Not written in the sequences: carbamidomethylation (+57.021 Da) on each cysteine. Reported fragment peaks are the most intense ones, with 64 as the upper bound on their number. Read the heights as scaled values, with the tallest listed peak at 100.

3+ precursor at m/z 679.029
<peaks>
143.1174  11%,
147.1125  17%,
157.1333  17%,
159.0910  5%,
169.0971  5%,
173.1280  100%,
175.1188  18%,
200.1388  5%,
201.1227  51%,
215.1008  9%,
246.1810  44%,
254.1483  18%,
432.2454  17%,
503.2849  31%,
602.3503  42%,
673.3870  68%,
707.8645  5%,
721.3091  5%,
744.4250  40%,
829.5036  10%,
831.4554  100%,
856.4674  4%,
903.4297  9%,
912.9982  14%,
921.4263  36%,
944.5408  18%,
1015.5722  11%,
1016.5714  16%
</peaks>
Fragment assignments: 147.1125 [y1+ +K], 246.1810 [y2+ +V], 432.2454 [y4+ +AD], 503.2849 [y5+ +A], 602.3503 [y6+ +V], 673.3870 [y7+ +A], 744.4250 [y8+ +A], 831.4554 [y9+ +S], 944.5408 [y10+ +I], 1015.5722 [y11+ +A], 201.1227 [b2+ +SI], 921.4263 [b9+], 173.1280 [a2+], 215.1008 [internal-DV]
Ranked matches:
- SISQYADGVVAISAAVAADVK (0.99)
Monoisotopic mass: 2034.0633 Da | Matched intensity: 80% | Bond coverage: 12 of 20 | Observed mass: 2034.065 Da

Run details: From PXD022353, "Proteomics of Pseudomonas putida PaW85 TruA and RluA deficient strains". The sample comes from Pseudomonas putida KT2440. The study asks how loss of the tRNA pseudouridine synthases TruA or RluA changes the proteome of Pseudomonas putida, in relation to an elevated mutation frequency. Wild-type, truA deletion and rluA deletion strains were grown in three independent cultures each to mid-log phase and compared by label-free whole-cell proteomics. Conditions of this sample: strain: PaW85 (KT2440 isogenic); material: whole cells; genotype: wild type; medium: M9 glucose + casamino acids; time: mid-log phase. Digestion of the proteins employed trypsin. Data were collected on LTQ Orbitrap XL.